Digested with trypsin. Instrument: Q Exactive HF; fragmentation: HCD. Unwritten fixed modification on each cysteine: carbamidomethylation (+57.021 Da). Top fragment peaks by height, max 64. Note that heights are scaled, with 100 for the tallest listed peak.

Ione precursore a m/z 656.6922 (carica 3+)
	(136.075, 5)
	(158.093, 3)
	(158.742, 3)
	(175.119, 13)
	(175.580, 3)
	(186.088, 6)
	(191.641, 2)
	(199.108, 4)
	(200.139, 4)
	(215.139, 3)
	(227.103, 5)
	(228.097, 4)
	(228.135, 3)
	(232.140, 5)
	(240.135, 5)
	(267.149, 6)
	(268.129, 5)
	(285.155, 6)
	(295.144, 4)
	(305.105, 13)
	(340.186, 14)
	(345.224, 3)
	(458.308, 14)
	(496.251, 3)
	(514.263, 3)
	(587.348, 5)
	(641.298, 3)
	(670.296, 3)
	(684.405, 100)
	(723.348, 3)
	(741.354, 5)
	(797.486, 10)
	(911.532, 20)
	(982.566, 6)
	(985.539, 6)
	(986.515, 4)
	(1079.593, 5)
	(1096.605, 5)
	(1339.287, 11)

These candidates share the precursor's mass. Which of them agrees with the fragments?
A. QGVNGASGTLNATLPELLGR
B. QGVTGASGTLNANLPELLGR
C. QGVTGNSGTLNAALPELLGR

QGVTGASGTLNANLPELLGR, choice B. Number of matched b and y ions: 9 for A, 13 for B and 9 for C.

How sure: high, 99%
Ions assigned: {"175.12": "y1", "232.14": "y2", "345.22": "y3", "458.31": "y4", "587.35": "y5", "684.41": "y6", "797.49": "y7", "911.53": "y8", "982.57": "y9", "1096.61": "y10", "186.09": "b2", "285.16": "b3", "514.26": "b6", "1079.59": "y10-NH3", "268.13": "b3-NH3", "496.25": "b6-H2O", "741.35": "b9-H2O", "158.09": "a2", "199.11": "int. PE-CO", "200.14": "int. LN-CO", "215.14": "int. TL", "227.10": "int. PE", "228.14": "int. LN", "340.19": "int. LPE"}